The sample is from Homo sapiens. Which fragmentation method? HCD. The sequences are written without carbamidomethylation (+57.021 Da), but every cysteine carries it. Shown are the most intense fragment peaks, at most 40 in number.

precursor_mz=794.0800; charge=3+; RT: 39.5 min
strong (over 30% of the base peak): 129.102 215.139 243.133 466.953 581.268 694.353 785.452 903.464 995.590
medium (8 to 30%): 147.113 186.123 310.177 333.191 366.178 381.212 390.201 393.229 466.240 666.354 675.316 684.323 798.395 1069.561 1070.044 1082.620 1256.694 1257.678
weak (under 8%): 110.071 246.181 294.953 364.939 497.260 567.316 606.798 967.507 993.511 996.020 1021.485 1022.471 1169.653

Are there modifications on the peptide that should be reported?
Negative.

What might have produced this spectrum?
LEFGKPPSHMSSSPLPSAQGVVK 0.99

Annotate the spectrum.
110.071 imm H, 129.102 y1-H2O, 147.113 y1, 186.123 internal GK, 215.139 a2, 243.133 b2, 246.181 y2, 333.191 internal FGK, 390.201 b3, 393.229 y8 2+, 497.260 b9 2+, 684.323 b13-H2O 2+, 785.452 y8, 798.395 b15 2+, 903.464 y18 2+, 967.507 y19 2+, 993.511 b9, 995.590 y10, 996.020 y20 2+, 1069.561 y21 2+, 1082.620 y11, 1169.653 y12, 1256.694 y13